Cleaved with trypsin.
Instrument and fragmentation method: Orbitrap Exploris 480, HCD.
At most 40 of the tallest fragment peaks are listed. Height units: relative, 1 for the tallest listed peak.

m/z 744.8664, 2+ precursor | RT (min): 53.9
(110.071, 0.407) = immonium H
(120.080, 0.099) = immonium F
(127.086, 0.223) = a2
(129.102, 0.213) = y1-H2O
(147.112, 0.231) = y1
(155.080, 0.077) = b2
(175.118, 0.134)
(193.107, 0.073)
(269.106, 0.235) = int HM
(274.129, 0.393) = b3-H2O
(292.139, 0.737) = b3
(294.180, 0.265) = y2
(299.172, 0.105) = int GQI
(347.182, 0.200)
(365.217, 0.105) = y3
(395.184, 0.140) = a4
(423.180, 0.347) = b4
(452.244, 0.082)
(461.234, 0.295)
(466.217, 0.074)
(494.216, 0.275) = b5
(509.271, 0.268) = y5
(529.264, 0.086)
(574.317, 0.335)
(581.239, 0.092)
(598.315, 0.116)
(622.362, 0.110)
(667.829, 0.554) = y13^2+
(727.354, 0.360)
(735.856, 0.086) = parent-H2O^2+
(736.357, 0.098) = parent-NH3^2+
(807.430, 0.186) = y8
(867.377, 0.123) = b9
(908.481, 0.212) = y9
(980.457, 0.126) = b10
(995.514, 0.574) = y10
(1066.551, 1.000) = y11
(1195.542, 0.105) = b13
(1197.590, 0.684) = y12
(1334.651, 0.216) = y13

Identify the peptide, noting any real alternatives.
GPHMASTGQIGSAFK
Posterior probability: 99%